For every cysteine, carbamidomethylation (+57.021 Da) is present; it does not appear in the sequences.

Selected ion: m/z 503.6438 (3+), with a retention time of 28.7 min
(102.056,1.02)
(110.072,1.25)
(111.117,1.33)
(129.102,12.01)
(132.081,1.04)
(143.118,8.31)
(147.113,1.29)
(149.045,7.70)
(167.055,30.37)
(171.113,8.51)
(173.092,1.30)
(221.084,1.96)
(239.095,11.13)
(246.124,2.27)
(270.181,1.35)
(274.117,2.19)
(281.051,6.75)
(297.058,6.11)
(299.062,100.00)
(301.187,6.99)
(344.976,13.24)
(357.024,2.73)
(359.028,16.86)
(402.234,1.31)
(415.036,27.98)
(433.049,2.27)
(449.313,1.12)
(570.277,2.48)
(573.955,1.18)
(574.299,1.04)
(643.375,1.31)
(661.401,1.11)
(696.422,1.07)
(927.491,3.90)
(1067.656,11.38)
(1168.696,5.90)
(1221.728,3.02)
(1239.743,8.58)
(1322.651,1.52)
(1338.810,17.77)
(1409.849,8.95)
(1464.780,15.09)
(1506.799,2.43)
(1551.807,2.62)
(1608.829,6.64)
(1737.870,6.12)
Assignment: VAVATPAKKAAVTPGK
Match confidence: 0.99
Mods: none | Calculated mass: 1507.9086 Da | Intensity explained: 26% | Bonds covered: 9 of 15 | Taxon: Homo sapiens | Stretches of unproven order: P6-K9, A10-V12, P14-G15
Ion assignments: {"y1-H2O": 129.102, "a2": 143.118, "y1": 147.113, "b2": 171.113, "b3": 270.181, "y3": 301.187, "y4": 402.234, "y7": 643.375, "y14-NH3^2": 661.401, "y15-H2O^2": 696.422, "y11": 1067.656, "y12": 1168.696, "y13-H2O": 1221.728, "y13": 1239.743, "y14": 1338.810, "y15": 1409.849}

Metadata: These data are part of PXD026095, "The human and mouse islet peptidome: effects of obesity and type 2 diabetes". Species in the dataset: Homo sapiens and Mus musculus. There was no protease digestion in this experiment. Analysis was carried out on Q Exactive.